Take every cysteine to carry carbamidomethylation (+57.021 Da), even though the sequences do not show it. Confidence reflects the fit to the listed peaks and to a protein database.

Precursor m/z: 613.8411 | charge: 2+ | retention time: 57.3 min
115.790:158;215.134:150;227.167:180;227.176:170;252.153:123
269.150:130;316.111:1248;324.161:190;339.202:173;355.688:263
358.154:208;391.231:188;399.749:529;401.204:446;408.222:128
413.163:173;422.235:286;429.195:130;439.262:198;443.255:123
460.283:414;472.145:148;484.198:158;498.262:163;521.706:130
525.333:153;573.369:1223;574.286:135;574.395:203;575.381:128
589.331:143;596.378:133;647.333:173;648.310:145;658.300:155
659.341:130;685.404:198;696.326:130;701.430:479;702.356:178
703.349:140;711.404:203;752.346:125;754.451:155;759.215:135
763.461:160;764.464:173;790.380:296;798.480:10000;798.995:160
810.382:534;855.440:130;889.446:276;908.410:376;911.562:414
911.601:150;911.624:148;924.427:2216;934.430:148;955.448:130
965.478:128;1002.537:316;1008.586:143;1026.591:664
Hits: {"AEDLPQLTLAR": "99%"}
PTMs: none
Calculated mass: 1225.6667 Da
Intensity explained: 59%
Bond coverage: 6 of 10
Measured neutral mass: 1225.668 Da
Matched peaks:
798.48 → y_7
316.11 → b_3
573.37 → y_5
1026.59 → y_9
399.75 → y_7²⁺
701.43 → y_6
401.20 → a_4
460.28 → y_4
911.56 → y_8
391.23 → y_7-NH3²⁺
339.20 → int. LPQ
1008.59 → y_9-H2O
429.20 → b_4
443.26 → y_4-NH3

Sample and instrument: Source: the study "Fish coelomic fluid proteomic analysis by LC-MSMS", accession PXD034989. The protease used was trypsin. MS instrument: timsTOF Pro.